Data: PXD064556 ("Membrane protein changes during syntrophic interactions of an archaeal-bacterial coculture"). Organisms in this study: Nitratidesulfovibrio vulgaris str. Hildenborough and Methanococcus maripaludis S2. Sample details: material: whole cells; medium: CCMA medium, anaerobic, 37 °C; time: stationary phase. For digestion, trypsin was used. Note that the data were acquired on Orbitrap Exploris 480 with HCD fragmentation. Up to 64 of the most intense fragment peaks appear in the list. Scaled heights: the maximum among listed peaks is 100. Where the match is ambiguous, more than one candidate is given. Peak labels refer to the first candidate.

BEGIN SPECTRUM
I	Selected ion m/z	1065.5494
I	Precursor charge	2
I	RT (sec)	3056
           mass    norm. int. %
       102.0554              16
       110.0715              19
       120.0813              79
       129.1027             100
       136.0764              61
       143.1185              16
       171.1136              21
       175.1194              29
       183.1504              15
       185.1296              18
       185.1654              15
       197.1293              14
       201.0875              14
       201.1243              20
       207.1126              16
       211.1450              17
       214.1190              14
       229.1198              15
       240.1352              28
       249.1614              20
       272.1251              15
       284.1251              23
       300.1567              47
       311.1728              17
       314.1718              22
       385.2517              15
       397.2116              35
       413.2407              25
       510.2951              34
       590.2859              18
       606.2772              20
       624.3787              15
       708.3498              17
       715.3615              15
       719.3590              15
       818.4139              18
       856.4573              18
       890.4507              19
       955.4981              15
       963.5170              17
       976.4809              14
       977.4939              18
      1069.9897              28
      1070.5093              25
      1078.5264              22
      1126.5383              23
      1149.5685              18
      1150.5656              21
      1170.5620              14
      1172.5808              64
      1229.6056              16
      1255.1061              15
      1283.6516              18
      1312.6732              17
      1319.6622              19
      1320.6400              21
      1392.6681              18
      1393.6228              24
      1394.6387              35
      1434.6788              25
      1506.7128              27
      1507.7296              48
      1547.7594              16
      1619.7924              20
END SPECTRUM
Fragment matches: immonium E 102.0554, immonium F 120.0813, y1 175.1194, b2 201.0875, int. PAA 240.1352, int. ALD 300.1567, b3 314.1718, b4 413.2407, y7 719.3590, y8 818.4139, y12 1172.5808, b13 1312.6732, y13 1319.6622, y14 1434.6788, y15 1547.7594
Ranked matches:
1. AELVVALDFPAADVAVDMAGR	99%
Modified residues: none
Molecular formula: C94H152N24O30S
Precursor error: +0.7 ppm
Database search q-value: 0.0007
Species: Nitratidesulfovibrio vulgaris